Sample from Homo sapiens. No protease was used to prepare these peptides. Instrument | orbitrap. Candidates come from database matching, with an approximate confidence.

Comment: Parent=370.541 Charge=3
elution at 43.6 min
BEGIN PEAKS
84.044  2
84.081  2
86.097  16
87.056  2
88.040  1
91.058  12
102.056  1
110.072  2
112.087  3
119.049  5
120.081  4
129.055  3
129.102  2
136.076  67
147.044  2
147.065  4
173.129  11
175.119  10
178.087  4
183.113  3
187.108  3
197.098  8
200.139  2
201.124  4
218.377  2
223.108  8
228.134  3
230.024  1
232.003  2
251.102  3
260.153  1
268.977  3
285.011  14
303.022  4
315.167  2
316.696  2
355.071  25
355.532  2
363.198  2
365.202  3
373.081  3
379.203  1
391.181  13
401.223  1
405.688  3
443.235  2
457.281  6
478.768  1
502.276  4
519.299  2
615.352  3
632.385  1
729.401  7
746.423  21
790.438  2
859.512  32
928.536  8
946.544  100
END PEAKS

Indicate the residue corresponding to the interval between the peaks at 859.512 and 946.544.
The residue mass of serine (S) is 87.032, which matches the gap of 87.032.

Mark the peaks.
175.119: y1 +R
519.299: y4 +TSR
260.153: y4++
632.385: y5 +L
316.696: y5++
746.423: y6 +N
859.512: y7 +I
946.544: y8 +S
251.102: b2 +YS
401.223: y3-NH3
502.276: y4-NH3
615.352: y5-NH3
729.401: y6-NH3
365.202: y6-NH3++
928.536: y8-H2O
223.108: a2
173.129: int SI-CO
183.113: int SI-H2O
200.139: int IN-CO
201.124: int SI
228.134: int IN
315.167: int SIN
86.097: imm(L/I)
87.056: imm(N)
112.087: imm(R-NH3)
136.076: imm(Y)

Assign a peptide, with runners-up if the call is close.
YSINLTSRR (0.99)

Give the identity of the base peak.
At m/z 946.544: y8, corresponding to the last 8 residues (SINLTSRR), charge 1+.

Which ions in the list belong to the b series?
b2.